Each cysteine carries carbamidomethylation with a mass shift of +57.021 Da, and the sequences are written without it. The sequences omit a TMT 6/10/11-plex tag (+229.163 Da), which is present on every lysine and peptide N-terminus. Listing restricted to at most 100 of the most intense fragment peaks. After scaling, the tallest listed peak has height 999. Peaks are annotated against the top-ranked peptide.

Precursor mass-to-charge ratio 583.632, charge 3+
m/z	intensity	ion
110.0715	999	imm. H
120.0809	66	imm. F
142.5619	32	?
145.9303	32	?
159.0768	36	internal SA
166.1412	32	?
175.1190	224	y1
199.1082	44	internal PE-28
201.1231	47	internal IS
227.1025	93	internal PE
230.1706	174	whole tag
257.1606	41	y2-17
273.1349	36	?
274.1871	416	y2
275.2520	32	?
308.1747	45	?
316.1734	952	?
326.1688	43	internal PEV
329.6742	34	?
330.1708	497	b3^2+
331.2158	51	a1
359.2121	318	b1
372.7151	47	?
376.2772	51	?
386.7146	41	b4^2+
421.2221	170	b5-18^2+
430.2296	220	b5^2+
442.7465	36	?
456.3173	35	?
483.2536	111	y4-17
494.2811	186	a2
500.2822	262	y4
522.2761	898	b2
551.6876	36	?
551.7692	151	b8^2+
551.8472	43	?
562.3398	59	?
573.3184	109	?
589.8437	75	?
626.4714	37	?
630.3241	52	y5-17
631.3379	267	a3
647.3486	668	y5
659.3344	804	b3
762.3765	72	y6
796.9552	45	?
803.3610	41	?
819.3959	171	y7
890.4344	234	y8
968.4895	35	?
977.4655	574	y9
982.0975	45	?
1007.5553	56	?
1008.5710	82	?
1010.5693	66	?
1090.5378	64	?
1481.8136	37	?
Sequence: EYHISAGDFPEVR, 99%
Modifications: only the fixed ones | Explained intensity: 78% | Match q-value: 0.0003 | From protein: EH domain containing 4 (EHD4, F1NV47) | Position in protein: 349-361 | Precursor neutral mass: 1747.874 Da

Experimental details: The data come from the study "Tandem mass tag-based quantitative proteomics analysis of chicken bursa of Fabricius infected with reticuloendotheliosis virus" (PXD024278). The sample was prepared from Gallus gallus. Sample conditions: strain: specific-pathogen-free chicken; material: bursa of Fabricius; fraction: 5. The protease used was trypsin. MS/MS on Q Exactive Plus, fragmentation by HCD.